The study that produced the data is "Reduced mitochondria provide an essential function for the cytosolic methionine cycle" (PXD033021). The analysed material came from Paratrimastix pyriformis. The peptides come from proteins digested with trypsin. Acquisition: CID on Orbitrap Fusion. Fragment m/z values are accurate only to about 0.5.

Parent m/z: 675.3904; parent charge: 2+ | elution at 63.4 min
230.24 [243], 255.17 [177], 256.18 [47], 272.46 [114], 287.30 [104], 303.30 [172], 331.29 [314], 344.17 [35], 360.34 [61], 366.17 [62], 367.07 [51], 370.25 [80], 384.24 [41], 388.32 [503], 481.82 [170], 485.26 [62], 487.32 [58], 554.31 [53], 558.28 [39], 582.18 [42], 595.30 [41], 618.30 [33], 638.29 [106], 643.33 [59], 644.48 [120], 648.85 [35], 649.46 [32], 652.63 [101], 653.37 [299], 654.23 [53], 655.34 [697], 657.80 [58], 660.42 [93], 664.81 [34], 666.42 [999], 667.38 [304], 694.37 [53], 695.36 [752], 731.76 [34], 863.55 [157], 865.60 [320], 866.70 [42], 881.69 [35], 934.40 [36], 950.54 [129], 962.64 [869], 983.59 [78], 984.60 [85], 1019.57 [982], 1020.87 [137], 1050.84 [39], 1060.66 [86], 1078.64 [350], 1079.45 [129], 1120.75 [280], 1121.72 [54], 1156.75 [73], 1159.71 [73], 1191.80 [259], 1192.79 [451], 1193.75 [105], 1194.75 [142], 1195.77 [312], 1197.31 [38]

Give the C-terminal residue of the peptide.
R = arginine.

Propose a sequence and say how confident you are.
[+229.1629]-TGPPLPASQPR 99%

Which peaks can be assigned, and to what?
666.42  parent-18(2+)
1019.57  y10
962.64  y9
695.36  b5
655.34  y6
388.32  b2
1078.64  b9
865.60  y8
331.29  b1
255.17  y2-17
303.30  a1
481.82  y9(2+)
863.55  b7
950.54  b8
1079.45  b9 13C
638.29  y6-17
1060.66  b9-18
370.25  b2-18
485.26  b3
360.34  a2
487.32  y4
554.31  a4
866.70  y8 13C
558.28  y5

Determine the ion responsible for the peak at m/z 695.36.
m/z 695.36 = b5; the first 5 residues (TGPPL), charge 1+.

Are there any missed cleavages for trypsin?
It has none.